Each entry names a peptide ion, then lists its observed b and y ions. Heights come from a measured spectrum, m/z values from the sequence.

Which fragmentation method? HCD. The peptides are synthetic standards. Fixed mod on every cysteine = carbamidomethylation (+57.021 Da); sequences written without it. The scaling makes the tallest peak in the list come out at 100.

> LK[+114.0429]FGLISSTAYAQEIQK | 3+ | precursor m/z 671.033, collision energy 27
147.113 14 y1
275.171 12 y2
337.205 1 b5(2+)
356.229 10 b2
358.701 1 y6(2+)
388.255 11 y3
393.747 9 b6(2+)
437.263 21 b7(2+)
440.232 12 y7(2+)
475.751 3 y8(2+)
480.779 1 b8(2+)
503.298 5 b3
517.298 18 y4
526.275 2 y9(2+)
531.303 2 b9(2+)
560.319 5 b4
566.822 3 b10(2+)
645.357 32 y5
648.353 2 b11(2+)
673.403 48 b5
716.394 70 y6
747.901 1 b13(2+)
786.487 40 b6
812.422 4 b14(2+)
873.519 15 b7
879.457 100 y7
949.505 2 y16(2+)
950.494 43 y8
960.551 5 b8
1051.542 10 y9
1061.599 4 b9
1132.636 12 b10
1138.574 7 y10
1225.606 6 y11
1295.699 1 b11
1366.737 2 b12

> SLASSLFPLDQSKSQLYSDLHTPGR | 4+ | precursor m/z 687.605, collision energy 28
175.119 1 y1
201.123 58 b2
272.160 19 b3
284.154 5 y5(2+)
329.193 19 y3
340.696 6 y6(2+)
359.193 13 b4
430.241 15 y4
441.725 3 y8(2+)
446.225 2 b5
559.309 3 b6
567.300 13 y5
579.799 2 y10(2+)
611.303 3 y16(3+)
648.997 2 y17(3+)
680.384 7 y6
681.348 100 y18(3+)
687.867 13 b13(2+)
730.371 55 y19(3+)
731.383 19 b14(2+)
751.392 2 y13(2+)
768.066 5 y20(3+)
794.908 4 y14(2+)
795.411 8 y7
797.076 9 y21(3+)
826.087 15 y22(3+)
849.766 14 y23(3+)
851.954 1 b16(2+)
858.937 6 y15(2+)
882.443 11 y8
916.450 12 y16(2+)
972.992 7 y17(2+)
1021.519 85 y18(2+)
1045.506 8 y9
1095.053 15 y19(2+)
1151.595 1 y20(2+)
1158.590 2 y10
1159.599 2 b11
1195.111 2 y21(2+)
1373.681 3 y12
1501.776 1 y13

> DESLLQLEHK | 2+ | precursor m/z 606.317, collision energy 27
147.113 14 y1
245.077 61 b2
284.172 31 y2
332.109 53 b3
384.224 7 y6(2+)
413.214 16 y3
440.766 11 y7(2+)
445.193 21 b4
484.282 70 y8(2+)
526.298 34 y4
548.803 17 y9(2+)
558.277 12 b5
654.357 57 y5
686.336 5 b6
767.441 100 y6
799.420 5 b7
880.525 31 y7
928.462 3 b8
967.557 62 y8
1065.521 7 b9

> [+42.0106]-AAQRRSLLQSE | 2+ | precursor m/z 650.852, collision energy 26
148.060 24 y1
185.092 12 b2
235.092 100 y2
356.696 9 b6(2+)
363.151 42 y3
413.238 22 b7(2+)
469.252 14 b4
469.780 28 b8(2+)
476.235 12 y4
494.780 10 y8(2+)
533.809 46 b9(2+)
577.325 60 b10(2+)
625.353 10 b5
832.452 16 y7

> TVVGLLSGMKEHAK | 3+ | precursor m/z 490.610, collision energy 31
147.113 9 y1
201.123 33 b2
218.150 6 y2
300.192 2 b3
355.209 5 y3
357.213 2 b4
400.708 1 y7(2+)
444.224 7 y8(2+)
470.297 1 b5
484.251 3 y4
500.766 15 y9(2+)
557.308 8 y10(2+)
558.310 1 b11(2+)
585.819 40 y11(2+)
626.840 5 b12(2+)
635.353 100 y12(2+)
684.887 3 y13(2+)
743.387 2 y6
800.408 10 y7
887.440 21 y8
1000.524 7 y9
1170.630 1 y11

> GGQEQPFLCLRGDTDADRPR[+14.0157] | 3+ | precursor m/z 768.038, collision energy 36
115.050 18 b2
189.135 23 y1
221.648 33 y3(2+)
243.109 48 b3
286.187 21 y2
314.680 33 y5(2+)
372.151 45 b4
422.717 45 y7(2+)
442.288 40 y3
628.353 14 y5
723.349 13 y12(2+)
844.427 14 y7
853.426 10 y14(2+)
901.952 100 y15(2+)
959.454 11 y8
965.981 13 y16(2+)
1030.503 4 y17(2+)
1458.679 4 b13

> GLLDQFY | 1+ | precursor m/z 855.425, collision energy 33
171.113 100 b2
182.081 86 y1
284.197 92 b3
329.150 78 y2
399.224 71 b4
457.208 10 y3
527.282 23 b5
674.351 24 b6